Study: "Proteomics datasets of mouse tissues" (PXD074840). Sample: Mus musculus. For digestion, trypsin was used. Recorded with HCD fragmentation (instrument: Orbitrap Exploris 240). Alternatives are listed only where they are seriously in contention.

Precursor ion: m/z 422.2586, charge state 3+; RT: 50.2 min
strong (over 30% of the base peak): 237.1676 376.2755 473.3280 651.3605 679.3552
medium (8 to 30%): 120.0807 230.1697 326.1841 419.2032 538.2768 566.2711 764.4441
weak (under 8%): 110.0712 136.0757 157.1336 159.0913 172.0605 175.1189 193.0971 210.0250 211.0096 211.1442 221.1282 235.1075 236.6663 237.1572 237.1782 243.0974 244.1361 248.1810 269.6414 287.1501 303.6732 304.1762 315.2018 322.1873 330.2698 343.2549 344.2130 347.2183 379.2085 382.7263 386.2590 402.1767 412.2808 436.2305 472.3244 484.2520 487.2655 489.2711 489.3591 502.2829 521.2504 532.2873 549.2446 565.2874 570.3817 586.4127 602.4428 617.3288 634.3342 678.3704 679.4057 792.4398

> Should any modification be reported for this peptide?
Yes, it bears a TMT 6/10/11-plex tag on K8.

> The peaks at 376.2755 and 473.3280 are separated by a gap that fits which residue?
The residue matching the gap of 97.0525 is proline (P), residue mass 97.0528.

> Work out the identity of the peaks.
376.2755 = y1 +K(+229.16); 473.3280 = y2 +P; 237.1676 = y2 2+; 586.4127 = y3 +L; 304.1762 = b2 +FR; 419.2032 = b3 +D; 566.2711 = b4 +F; 679.3552 = b5 +L; 792.4398 = b6 +L; 287.1501 = b2-NH3; 402.1767 = b3-NH3; 549.2446 = b4-NH3; 538.2768 = a4; 651.3605 = a5; 764.4441 = a6; 211.1442 = internal LP; 489.2711 = internal DFLL; 532.2873 = internal RDFL; 120.0807 = immonium F; 230.1697 = intact tag

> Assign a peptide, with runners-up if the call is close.
FRDFLLPK(+229.16) (confident)